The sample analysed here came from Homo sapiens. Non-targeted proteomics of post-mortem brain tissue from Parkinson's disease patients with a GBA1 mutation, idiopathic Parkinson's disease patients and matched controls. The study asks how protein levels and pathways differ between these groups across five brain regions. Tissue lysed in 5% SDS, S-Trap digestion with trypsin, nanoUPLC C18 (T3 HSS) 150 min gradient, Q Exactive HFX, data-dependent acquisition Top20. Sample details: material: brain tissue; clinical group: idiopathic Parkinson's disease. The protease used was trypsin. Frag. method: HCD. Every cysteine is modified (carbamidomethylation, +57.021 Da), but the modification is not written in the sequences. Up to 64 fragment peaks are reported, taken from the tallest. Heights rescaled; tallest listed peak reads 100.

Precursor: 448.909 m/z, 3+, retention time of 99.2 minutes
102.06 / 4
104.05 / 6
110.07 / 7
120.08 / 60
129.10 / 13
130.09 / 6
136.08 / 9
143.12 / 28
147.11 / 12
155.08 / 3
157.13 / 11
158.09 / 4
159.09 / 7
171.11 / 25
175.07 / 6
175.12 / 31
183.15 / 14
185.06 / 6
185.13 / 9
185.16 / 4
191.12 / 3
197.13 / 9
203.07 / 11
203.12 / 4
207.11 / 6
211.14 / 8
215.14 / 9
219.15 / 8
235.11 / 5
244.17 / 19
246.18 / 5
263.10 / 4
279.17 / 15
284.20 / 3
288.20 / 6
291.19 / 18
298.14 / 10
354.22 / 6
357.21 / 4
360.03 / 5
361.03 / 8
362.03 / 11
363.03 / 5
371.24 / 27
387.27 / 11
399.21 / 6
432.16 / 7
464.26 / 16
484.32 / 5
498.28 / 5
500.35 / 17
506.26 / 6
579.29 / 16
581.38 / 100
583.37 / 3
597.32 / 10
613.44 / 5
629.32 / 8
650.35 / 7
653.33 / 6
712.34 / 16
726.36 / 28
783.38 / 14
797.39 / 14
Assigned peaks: y(1) 175.12; y(2) 288.20; y(3) 387.27; y(4) 500.35; y(5) 613.44; y(1)-NH3 158.09; Imm-E 102.06
Sequence: TSGNQDEILVIR 0.90
Monoisotopic mass: 1343.7045 Da; Intensity explained: 10%; Cleavages seen: 5 of 11; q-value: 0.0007; Species: Homo sapiens